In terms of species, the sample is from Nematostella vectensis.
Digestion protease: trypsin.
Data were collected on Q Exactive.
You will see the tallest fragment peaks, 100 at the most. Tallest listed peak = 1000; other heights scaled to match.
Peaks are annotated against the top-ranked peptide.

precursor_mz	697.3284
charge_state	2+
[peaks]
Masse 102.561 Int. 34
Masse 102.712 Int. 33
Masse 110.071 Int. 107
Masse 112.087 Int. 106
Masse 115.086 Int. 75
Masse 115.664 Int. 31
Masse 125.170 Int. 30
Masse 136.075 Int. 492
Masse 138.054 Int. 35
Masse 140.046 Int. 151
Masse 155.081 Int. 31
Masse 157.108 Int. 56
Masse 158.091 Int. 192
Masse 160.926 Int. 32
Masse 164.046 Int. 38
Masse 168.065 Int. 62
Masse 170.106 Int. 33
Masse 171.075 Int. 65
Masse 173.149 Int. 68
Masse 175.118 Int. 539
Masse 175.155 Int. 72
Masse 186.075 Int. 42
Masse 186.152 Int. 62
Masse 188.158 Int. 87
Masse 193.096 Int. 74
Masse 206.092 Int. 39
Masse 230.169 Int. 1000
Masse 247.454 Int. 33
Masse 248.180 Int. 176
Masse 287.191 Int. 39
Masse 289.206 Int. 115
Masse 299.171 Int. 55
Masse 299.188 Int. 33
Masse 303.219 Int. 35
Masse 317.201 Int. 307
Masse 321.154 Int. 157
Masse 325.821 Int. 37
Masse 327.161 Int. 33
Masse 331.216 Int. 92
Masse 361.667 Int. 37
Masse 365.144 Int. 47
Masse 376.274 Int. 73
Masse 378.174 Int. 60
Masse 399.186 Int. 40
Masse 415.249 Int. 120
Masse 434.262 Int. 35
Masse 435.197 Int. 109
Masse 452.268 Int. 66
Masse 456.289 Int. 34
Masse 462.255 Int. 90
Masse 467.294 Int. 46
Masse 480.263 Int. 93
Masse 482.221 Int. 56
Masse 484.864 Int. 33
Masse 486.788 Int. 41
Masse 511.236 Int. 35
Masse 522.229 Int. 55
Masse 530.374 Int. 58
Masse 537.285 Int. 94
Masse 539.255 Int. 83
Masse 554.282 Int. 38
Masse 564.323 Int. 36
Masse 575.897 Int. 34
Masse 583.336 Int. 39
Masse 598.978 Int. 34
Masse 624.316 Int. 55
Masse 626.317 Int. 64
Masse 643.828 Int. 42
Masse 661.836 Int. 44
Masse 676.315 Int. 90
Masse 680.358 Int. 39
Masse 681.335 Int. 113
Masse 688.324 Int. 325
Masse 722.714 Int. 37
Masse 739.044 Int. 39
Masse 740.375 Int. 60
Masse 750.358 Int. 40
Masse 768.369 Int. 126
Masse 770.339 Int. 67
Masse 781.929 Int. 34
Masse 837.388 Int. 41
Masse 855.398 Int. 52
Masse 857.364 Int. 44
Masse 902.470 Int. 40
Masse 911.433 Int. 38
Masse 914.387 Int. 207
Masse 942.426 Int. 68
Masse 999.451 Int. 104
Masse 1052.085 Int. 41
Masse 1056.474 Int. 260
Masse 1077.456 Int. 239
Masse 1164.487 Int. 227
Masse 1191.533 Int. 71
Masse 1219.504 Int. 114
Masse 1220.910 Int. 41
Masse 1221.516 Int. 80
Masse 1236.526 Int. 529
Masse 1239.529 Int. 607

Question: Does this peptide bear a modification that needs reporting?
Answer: Yes, a TMT 6/10/11-plex tag on the N-terminus.

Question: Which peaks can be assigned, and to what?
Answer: 230.17 -> whole tag, 175.12 -> y1, 136.08 -> immonium Y, 688.32 -> prec-H2O^2, 317.20 -> b1, 1056.47 -> b10, 1077.46 -> y11, 914.39 -> y10, 158.09 -> y1-NH3, 321.15 -> y2-NH3, 768.37 -> b6, 289.21 -> a1, 681.34 -> b5, 435.20 -> y4-NH3, 112.09 -> immonium R-NH3, 999.45 -> b9, 537.29 -> b3, 480.26 -> b2, 462.26 -> b2-H2O, 539.26 -> y5, 942.43 -> b8, 770.34 -> y8, 452.27 -> a2, 378.17 -> y3-NH3, 740.38 -> a6, 157.11 -> y1-H2O, 624.32 -> b4, 522.23 -> y5-NH3, 855.40 -> b7, 365.14 -> internal-YGSG, 857.36 -> y9, 837.39 -> b7-H2O, 750.36 -> b6-H2O

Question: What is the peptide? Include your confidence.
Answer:
1. [TMT6plex]-SYGSGSSSGGYR (firm, 99%)

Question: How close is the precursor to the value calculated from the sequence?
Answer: That is an error of -3.6 ppm, since the calculated m/z is 697.3309.